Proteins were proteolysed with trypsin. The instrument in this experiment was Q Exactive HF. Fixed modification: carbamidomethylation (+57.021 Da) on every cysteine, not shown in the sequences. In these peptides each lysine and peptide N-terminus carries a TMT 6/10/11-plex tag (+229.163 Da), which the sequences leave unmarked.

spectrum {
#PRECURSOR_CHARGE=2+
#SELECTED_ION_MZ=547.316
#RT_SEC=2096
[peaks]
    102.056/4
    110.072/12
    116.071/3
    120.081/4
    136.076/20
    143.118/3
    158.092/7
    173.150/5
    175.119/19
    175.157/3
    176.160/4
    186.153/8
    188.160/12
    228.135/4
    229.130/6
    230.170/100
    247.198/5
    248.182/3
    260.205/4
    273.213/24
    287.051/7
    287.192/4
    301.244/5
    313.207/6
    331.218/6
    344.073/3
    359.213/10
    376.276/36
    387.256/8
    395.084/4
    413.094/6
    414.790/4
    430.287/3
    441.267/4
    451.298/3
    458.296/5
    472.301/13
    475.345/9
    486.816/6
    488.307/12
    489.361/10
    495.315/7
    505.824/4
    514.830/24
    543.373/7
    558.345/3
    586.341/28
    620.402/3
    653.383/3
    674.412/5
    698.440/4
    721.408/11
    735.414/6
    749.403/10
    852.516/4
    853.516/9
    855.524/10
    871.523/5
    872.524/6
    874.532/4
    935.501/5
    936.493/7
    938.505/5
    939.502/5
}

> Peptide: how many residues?
Residues: 7.

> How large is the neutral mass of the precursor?
It is 1092.617 Da, since (m/z − 1.00728) × 2 gives that value.

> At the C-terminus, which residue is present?
Arginine (R).

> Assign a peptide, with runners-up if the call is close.
ELNYVAR
Confidence: probable, 95%

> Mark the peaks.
{"y1+": 175.119, "y6+": 735.414, "b1+": 359.213, "b2+": 472.301, "b3+": 586.341, "b4+": 749.403, "y1-NH3+": 158.092, "y2-NH3+": 229.130, "a1+": 331.218, "a3+": 558.345, "a4+": 721.408, "imm(E)": 102.056, "imm(Y)": 136.076, "cleaved tag": 230.170}

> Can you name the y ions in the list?
y1 and y6.

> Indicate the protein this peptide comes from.
Bis(5'-nucleosyl)-tetraphosphatase [asymmetrical] (Nudt2, P56380), residues 79 to 85.

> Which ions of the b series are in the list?
b1, b2, b3 and b4.